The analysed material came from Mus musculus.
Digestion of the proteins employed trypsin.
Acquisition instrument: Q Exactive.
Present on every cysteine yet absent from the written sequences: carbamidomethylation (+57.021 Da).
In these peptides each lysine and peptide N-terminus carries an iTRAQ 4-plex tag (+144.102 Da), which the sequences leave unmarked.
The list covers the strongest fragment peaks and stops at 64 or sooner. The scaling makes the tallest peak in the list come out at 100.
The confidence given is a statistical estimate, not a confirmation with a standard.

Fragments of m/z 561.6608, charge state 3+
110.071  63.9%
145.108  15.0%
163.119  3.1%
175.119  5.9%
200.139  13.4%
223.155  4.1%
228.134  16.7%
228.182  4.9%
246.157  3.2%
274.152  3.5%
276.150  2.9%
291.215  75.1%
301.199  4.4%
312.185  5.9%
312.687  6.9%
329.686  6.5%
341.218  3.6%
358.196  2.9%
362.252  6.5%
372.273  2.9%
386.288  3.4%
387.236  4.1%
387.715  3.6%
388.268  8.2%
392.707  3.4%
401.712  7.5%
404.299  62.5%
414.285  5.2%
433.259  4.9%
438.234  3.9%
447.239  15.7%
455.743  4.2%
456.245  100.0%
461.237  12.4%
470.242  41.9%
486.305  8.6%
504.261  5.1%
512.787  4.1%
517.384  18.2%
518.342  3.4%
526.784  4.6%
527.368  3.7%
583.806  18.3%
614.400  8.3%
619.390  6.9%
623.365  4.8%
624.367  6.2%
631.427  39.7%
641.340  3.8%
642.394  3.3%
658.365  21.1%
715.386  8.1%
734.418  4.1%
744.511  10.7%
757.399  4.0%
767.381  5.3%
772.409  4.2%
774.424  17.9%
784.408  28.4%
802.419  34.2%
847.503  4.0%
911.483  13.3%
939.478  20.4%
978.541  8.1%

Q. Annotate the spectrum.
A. 110.071: immonium H, 145.108: tag ion, 200.139: IN-CO internal, 228.134: IN internal, 291.215: y1, 329.686: b4++, 341.218: INI internal, 358.196: b5++, 386.288: y2-H2O, 392.707: b6-H2O++, 401.712: b6++, 404.299: y2, 461.237: b7-H2O++, 470.242: b7++, 517.384: y3, 526.784: b8++, 583.806: b9++, 614.400: y4-NH3, 631.427: y4, 641.340: b4-NH3, 658.365: b4, 715.386: b5, 744.511: y5, 774.424: a6, 784.408: b6-H2O, 802.419: b6, 911.483: a7, 939.478: b7

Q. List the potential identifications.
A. IREDGSHINIIK
Probability correct: 90%
Competing matches: none close

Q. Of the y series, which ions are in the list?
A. y1, y2, y3, y4 and y5.

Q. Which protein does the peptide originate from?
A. Serine protease inhibitor Kazal-type 2 (Spink2, Q8BMY7), residues 71 to 82.

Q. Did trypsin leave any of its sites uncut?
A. Missed cleavage count: 1; located after R2.

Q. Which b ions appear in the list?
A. b4, b5, b6, b7, b8 and b9.